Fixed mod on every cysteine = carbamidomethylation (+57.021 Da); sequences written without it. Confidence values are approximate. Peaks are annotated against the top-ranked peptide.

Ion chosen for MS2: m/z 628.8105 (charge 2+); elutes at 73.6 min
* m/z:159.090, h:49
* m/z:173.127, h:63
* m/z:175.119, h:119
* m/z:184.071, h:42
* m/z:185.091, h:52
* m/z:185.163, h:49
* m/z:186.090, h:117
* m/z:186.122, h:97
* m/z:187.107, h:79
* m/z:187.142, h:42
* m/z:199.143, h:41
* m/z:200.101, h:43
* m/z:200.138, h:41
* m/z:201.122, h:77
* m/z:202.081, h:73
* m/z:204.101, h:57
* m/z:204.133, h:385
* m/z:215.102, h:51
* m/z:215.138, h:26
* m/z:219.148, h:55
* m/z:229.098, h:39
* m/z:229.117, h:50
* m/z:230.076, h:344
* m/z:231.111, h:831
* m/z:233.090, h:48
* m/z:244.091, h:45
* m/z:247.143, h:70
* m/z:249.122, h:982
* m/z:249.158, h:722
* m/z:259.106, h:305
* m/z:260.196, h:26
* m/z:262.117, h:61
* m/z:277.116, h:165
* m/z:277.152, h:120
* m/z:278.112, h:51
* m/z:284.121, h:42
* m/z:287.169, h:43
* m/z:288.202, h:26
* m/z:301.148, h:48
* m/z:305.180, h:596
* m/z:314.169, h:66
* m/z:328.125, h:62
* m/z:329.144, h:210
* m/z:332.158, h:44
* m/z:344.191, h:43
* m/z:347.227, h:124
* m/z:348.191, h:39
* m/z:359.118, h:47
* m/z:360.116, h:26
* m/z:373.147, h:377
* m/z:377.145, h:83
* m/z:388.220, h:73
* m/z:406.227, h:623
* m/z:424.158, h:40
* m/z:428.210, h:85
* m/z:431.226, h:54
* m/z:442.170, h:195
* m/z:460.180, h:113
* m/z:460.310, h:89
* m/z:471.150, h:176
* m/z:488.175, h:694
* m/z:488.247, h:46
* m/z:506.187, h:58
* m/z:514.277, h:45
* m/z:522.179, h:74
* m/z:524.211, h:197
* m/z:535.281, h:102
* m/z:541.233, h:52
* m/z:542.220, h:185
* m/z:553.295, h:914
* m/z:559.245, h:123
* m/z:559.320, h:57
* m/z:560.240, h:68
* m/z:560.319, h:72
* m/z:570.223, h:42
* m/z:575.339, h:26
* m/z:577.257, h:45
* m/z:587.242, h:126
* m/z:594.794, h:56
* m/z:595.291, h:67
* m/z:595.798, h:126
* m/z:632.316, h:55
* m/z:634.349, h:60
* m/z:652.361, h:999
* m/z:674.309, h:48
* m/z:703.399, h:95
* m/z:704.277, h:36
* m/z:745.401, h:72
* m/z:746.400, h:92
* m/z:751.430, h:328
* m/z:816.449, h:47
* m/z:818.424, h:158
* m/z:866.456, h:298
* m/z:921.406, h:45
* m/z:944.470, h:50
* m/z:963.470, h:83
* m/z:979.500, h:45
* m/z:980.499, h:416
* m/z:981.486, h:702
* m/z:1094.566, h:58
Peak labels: 204.13 y2 +GK, 305.18 y3 +T, 406.23 y4 +T, 553.30 y5 +F, 277.15 y5++, 652.36 y6 +V, 751.43 y7 +V, 866.46 y8 +D, 980.50 y9 +N, 277.12 b2 +EF, 506.19 b4 +ND, 186.12 y2-H2O, 187.11 y2-NH3, 287.17 y3-H2O, 388.22 y4-H2O, 535.28 y5-H2O, 634.35 y6-H2O, 963.47 y9-NH3, 259.11 b2-H2O, 373.15 b3-H2O, 488.18 b4-H2O, 587.24 b5-H2O, 249.12 a2, 199.14 internal VV, 202.08 internal ND-CO, 215.10 internal DV, 219.15 internal VF-CO, 230.08 internal ND, 247.14 internal VF, 262.12 internal FN, 314.17 internal DVV, 329.14 internal NDV, 348.19 internal VFT, 377.15 internal FND, 428.21 internal NDVV
Leading candidate: EFNDVVFTTGK - firm, 99%
PTMs: none | Chemical formula: C57H85N13O19 | Share of listed intensity explained: 58% | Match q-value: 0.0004 | Stretches of unproven order: E1-F2, G10-K11

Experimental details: Protease: trypsin. Run on Q Exactive.